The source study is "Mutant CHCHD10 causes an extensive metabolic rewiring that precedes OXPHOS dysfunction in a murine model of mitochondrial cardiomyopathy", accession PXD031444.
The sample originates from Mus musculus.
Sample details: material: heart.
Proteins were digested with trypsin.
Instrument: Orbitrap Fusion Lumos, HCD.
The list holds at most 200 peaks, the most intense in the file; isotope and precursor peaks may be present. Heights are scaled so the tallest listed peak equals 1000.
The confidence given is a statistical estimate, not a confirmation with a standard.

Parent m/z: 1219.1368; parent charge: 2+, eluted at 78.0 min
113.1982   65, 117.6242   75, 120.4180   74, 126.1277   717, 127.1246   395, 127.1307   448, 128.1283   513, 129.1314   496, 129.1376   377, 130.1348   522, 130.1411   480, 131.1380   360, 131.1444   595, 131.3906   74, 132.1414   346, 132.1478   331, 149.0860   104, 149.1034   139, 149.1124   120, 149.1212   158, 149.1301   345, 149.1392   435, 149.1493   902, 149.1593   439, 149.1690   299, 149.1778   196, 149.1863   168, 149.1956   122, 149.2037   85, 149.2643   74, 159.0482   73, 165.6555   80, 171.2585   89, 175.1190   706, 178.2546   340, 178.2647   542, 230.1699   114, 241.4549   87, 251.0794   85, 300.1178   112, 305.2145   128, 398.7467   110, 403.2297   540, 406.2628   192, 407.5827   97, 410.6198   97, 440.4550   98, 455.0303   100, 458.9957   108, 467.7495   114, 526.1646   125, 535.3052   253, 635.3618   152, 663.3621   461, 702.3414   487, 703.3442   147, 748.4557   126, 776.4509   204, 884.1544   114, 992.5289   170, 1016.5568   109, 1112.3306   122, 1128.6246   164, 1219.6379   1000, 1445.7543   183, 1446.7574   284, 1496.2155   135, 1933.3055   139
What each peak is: 175.1190 [y1 +R], 403.2297 [y3 +ID], 702.3414 [y6 +PSD], 1128.6246 [y10], 1445.7543 [y13 +STE], 406.2628 [b1 +[TMTpro]-T], 535.3052 [b2 +E], 663.3621 [b3 +Q], 776.4509 [b4 +L], 992.5289 [b6 +TD], 635.3618 [a3], 748.4557 [a4], 300.1178 [int(PSD)], 305.2145 [tag ion], 126.1277 [tag reporter], 127.1246 [tag reporter], 127.1307 [tag reporter], 128.1283 [tag reporter], 129.1314 [tag reporter], 129.1376 [tag reporter], 130.1348 [tag reporter], 130.1411 [tag reporter], 131.1380 [tag reporter], 131.1444 [tag reporter], 132.1414 [tag reporter], 132.1478 [tag reporter], 703.3442 [y6 isotope], 1446.7574 [y13 isotope]
Proposed peptide: [TMTpro]-TEQLTDSTEISLLPSDIDR
Chance of being right: 0.99
Mods: a TMTpro tag on the N-terminus; Matched intensity: 56%; Bonds covered: 9 of 18; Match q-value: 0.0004; Protein match: Glycerol-3-phosphate dehydrogenase, mitochondrial (Gpd2, Q64521); Measured neutral mass: 2436.259 Da